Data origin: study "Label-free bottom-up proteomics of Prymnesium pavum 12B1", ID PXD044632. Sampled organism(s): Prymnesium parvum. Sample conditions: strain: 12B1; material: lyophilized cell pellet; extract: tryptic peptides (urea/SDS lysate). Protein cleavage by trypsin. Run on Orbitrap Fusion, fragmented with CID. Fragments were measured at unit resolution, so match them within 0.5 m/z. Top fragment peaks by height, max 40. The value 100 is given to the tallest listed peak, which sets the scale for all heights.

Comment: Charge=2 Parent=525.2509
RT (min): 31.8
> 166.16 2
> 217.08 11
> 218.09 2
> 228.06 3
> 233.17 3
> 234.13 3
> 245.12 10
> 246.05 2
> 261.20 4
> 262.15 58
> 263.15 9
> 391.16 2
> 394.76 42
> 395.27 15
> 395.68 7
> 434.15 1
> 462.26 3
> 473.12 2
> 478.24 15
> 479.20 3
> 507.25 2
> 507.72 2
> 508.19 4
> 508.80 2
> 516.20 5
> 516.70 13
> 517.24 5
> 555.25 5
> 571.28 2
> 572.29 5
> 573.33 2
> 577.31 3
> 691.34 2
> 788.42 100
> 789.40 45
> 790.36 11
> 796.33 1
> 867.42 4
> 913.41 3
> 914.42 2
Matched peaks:
* 391.16 = y3 +SER
* 478.24 = y4 +S
* 577.31 = y5 +V
* 788.42 = y7 +PN
* 394.76 = y7++
* 262.15 = b2 +FN
* 473.12 = b4 +PN
* 572.29 = b5 +V
* 245.12 = b2-NH3
* 555.25 = b5-NH3
* 234.13 = a2
* 516.20 = p-H2O++
* 479.20 = y4 iso1
* 573.33 = b5 iso1
* 789.40 = y7 iso1
Possible peptides: {"FNPNVSSER": "99%"}
Mods: none
Formula: C44H68N14O16
Monoisotopic mass: 1048.4938 Da
Mass error: -6.2 ppm
Intensity explained: 73%
Bond coverage: 4 of 8
From protein: KOW domain-containing protein (AB1Y20_018822, A0AB34JSG5)
Residues: 3-11
Organism: Prymnesium parvum
Stretches of unproven order: F1-N2, P3-N4, S7-R9